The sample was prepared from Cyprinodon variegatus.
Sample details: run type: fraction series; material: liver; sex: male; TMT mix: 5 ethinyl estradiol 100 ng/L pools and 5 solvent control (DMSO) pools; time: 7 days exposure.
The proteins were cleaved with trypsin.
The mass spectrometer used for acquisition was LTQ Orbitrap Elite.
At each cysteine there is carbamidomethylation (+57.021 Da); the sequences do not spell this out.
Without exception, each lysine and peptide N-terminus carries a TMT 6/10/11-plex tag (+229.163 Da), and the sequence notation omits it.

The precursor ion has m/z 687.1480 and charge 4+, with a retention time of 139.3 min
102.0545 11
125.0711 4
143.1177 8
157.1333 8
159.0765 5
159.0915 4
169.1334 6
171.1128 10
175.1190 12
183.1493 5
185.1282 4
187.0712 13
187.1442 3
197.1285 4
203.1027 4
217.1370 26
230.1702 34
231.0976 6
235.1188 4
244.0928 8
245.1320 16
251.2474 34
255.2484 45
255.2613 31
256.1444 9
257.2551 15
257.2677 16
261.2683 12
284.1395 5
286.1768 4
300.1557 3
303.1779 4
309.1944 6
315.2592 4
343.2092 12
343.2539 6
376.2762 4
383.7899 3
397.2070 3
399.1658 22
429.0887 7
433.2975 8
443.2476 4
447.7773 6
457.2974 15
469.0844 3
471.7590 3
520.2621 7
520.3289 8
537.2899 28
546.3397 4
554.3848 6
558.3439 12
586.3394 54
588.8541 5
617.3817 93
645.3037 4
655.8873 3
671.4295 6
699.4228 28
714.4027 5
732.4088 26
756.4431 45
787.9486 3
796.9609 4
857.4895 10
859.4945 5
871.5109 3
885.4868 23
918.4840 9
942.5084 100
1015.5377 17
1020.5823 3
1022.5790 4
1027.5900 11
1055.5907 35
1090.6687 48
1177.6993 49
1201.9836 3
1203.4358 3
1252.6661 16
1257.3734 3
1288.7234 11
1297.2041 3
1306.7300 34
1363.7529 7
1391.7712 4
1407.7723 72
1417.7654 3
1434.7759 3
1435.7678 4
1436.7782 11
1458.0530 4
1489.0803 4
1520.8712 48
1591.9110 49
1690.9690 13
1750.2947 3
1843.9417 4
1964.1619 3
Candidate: LNELGEGLVALTESPVKPHQR (very high, 99%)
Share of listed intensity explained: 55% | Bond coverage: 17 of 20 | Taxon: Cyprinodon variegatus
Assignments: 102.0545 [Imm-E], 143.1177 [internal LG-CO], 157.1333 [internal AL-CO], 159.0765 [internal GE-CO], 169.1334 [internal PV-CO], 171.1128 [internal LG], 175.1190 [y(1)], 185.1282 [internal AL], 187.0712 [internal GE], 197.1285 [internal PV], 203.1027 [internal TE-CO], 230.1702 [whole tag], 231.0976 [internal TE], 235.1188 [internal PH], 244.0928 [internal NE], 286.1768 [internal ALT], 300.1557 [internal ELG], 303.1779 [y(2)], 315.2592 [a(1)], 343.2539 [b(1)], 447.7773 [y(5)++], 457.2974 [b(2)], 520.2621 [y(4)-NH3], 537.2899 [y(4)], 554.3848 [internal PVK], 558.3439 [a(3)], 586.3394 [b(3)], 671.4295 [a(4)], 699.4228 [b(4)], 756.4431 [b(5)], 787.9486 [y(12)-NH3++], 857.4895 [a(6)], 885.4868 [b(6)], 942.5084 [b(7)], 1055.5907 [b(8)], 1090.6687 [y(7)], 1177.6993 [y(8)], 1288.7234 [y(9)-H2O], 1306.7300 [y(9)], 1520.8712 [y(11)], 1591.9110 [y(12)], 1690.9690 [y(13)]